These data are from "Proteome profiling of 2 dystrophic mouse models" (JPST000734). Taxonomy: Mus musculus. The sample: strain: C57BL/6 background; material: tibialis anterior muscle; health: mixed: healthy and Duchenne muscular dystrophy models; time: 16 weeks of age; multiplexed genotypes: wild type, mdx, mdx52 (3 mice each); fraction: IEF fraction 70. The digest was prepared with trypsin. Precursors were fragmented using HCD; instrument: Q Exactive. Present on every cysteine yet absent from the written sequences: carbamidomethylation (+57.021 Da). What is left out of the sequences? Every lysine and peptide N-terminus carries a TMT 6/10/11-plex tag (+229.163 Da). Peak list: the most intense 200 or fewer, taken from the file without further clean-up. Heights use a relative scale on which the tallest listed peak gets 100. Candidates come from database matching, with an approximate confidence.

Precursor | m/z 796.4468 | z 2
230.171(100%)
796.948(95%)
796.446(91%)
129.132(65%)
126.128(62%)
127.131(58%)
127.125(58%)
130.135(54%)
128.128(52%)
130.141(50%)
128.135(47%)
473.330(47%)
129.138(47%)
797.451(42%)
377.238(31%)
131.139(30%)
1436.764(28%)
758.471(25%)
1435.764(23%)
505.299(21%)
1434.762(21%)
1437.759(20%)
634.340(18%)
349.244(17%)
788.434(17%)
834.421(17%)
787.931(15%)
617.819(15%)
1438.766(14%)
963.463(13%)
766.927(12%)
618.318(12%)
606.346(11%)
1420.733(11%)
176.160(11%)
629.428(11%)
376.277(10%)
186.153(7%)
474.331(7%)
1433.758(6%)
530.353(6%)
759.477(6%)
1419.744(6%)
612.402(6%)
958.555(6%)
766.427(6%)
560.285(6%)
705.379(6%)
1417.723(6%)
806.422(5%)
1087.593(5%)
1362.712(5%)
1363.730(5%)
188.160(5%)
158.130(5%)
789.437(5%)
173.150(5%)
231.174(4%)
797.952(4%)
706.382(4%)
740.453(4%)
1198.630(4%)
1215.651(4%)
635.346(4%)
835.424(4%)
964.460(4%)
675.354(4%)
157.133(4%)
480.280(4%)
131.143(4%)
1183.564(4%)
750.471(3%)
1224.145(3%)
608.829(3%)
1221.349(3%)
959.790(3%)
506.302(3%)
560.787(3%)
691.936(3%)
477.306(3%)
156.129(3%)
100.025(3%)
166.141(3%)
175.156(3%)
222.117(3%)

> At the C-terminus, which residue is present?
Lysine, i.e. K.

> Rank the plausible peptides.
FQEAEERPK [0.99]

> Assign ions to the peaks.
ion	m/z
reporter ion	126.13
reporter ion	127.13
reporter ion	127.13
reporter ion	128.13
reporter ion	128.14
reporter ion	129.13
reporter ion	129.14
reporter ion	130.14
reporter ion	130.14
reporter ion	131.14
reporter ion	131.14
whole tag	230.17
whole tag iso1	231.17
a1	349.24
y1	376.28
b1	377.24
y2	473.33
y2 iso1	474.33
a2	477.31
b2	505.30
b2 iso1	506.30
b7^2+	560.29
b7^2+ iso1	560.79
a3	606.35
y3-NH3	612.40
y3	629.43
b3	634.34
b3 iso1	635.35
b4	705.38
b4 iso1	706.38
y4-H2O	740.45
y4	758.47
y4 iso1	759.48
precursor-NH3^2+	787.93
precursor-NH3^2+ iso1	788.43
precursor^2+	796.45
precursor^2+ iso1	796.95
precursor^2+ iso2	797.45
precursor^2+ iso3	797.95
a5	806.42
b5	834.42
b5 iso1	835.42
y6	958.56
b6	963.46
b6 iso1	964.46
y7	1087.59
y8-NH3	1198.63
y8	1215.65

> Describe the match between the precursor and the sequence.
The calculated m/z is 796.4459, so the error is +1.2 ppm.